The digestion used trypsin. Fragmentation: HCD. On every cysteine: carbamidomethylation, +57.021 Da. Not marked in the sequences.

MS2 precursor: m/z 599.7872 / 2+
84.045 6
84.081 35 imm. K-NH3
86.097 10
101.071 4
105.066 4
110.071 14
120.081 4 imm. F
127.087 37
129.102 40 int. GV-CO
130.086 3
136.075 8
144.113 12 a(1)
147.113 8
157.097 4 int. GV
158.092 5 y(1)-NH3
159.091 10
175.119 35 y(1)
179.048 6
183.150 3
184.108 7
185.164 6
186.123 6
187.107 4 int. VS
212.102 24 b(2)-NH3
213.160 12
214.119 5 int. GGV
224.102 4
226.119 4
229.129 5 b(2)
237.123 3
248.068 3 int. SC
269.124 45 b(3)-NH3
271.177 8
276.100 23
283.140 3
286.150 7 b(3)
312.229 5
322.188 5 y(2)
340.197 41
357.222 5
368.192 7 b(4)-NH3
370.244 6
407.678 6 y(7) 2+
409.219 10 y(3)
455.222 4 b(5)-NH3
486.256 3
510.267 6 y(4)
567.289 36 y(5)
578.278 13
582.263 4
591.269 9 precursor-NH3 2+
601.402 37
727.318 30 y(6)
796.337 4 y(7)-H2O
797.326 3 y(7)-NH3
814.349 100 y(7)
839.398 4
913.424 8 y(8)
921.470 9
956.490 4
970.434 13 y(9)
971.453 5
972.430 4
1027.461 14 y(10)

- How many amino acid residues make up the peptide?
  The peptide has 11 residues.

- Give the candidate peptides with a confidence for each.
  (carb)-KGGVSCGTSFR (0.99)

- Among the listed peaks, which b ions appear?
  b2 and b3.

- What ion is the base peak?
  At m/z 814.349: y(7), corresponding to the last 7 residues (SCGTSFR), charge 1+.

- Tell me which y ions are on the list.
  y1, y2, y3, y4, y5, y6, y7, y8, y9 and y10.